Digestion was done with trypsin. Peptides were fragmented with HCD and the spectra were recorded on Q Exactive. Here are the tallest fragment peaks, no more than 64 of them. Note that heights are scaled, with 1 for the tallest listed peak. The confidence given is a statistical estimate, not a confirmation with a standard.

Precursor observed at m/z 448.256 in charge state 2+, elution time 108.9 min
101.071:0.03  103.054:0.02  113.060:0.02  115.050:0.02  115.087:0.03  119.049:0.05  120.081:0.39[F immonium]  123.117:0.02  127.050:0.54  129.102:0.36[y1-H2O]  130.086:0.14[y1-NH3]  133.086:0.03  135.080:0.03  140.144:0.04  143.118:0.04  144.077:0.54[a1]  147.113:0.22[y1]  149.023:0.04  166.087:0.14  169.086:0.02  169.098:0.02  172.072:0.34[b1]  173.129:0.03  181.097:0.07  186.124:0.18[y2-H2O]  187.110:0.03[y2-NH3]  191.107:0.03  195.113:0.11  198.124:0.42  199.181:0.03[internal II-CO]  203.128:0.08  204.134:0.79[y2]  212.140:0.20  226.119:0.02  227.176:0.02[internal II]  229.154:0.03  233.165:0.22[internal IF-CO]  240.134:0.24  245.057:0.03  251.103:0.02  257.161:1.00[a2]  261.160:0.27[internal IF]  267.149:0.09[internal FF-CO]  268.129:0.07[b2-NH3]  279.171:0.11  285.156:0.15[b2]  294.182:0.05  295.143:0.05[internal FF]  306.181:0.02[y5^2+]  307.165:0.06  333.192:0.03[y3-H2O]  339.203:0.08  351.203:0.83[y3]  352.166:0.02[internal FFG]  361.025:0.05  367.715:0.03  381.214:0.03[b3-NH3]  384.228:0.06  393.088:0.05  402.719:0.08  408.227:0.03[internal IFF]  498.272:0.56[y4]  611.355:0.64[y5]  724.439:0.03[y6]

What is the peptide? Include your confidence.
(+57.02)-NIIFFGK, 85%

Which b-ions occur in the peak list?
b1 and b2.